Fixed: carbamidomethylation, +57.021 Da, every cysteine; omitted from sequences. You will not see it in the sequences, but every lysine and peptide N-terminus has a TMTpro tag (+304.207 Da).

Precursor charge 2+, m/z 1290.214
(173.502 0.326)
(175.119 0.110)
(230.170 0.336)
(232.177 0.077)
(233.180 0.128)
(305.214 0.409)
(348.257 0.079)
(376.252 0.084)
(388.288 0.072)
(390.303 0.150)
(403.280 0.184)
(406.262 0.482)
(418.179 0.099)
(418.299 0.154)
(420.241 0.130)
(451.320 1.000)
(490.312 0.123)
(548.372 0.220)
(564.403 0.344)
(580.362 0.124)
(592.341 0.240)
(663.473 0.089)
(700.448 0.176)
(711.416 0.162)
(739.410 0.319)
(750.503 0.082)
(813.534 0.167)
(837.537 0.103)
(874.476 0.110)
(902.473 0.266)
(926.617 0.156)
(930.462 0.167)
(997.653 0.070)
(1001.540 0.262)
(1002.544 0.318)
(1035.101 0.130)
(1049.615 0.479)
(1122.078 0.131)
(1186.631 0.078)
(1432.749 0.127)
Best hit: TWFYVTTVEVPDSSVLK
Confidence in the match: firm
Close rivals: none close
Matched intensity: 56%
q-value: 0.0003
Precursor neutral mass: 2578.413 Da
Order taken from the database: T6-V10, P11-D12
Explained peaks: tag ion at 305.214; b1 at 406.262; y1 at 451.320; y2 at 564.403; b2 at 592.341; y3 at 663.473; a3 at 711.416; b3 at 739.410; y4 at 750.503; y5 at 837.537; a4 at 874.476; b4 at 902.473; b5 at 1001.540; b5 isotope at 1002.544; y7 at 1049.615

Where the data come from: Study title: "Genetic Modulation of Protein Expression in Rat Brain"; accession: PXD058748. The biological source of the sample is Rattus norvegicus. Sample details: material: whole brain. The protease used was trypsin. Measured on Orbitrap Fusion (HCD).